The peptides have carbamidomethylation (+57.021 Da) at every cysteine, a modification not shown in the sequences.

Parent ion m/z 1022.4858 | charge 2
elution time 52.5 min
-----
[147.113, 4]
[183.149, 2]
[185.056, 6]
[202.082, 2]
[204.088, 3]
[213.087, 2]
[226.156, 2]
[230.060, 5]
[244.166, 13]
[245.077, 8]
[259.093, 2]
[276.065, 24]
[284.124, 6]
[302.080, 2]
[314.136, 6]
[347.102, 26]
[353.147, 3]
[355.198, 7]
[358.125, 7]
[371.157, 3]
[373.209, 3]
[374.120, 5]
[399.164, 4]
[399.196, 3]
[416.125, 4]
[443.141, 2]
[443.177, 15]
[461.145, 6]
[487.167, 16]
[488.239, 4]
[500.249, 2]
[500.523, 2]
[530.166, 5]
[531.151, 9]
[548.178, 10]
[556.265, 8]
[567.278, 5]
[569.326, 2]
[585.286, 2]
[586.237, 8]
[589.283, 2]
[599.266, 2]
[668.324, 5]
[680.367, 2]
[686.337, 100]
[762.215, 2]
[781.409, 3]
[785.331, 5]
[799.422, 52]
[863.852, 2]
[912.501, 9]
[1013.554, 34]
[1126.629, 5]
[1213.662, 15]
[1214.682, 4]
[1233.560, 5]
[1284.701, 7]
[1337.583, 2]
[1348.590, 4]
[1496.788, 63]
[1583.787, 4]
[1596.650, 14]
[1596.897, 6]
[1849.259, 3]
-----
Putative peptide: CDANSPDASITILPTDEPK
Estimated probability: 0.99
Could also be: n/a
PTMs: only the fixed ones
Elemental formula: C85H138N22O34S
Matched intensity: 76%
Cleavages seen: 16 of 18
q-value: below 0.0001
Protein match: Erythrocyte membrane protein, putative (A0A5K4F7L8)
Position in protein: 2192-2210
Species: Schistosoma mansoni
Neutral mass: 2042.957 Da
Assigned peaks: {"686.34": "y6", "1496.79": "y14", "799.42": "y7", "1013.55": "y9", "347.10": "b3", "276.07": "b2", "443.18": "int(PTDE)", "1213.66": "y11", "244.17": "y2", "548.18": "b5", "531.15": "b5-NH3", "912.50": "y8", "245.08": "int(DE)", "1284.70": "y12", "355.20": "y3-H2O", "284.12": "int(PDA)", "314.14": "int(PTD)", "461.15": "b4", "1126.63": "y10", "668.32": "y6-H2O", "530.17": "b5-H2O", "147.11": "y1", "488.24": "y4", "781.41": "y7-H2O", "371.16": "int(SPDA)", "373.21": "y3", "226.16": "y2-H2O", "202.08": "int(NS)", "585.29": "int(PDASIT)", "589.28": "y5", "213.09": "int(PD)"}

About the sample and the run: Source species: Schistosoma mansoni. Proteolytic enzyme: trypsin.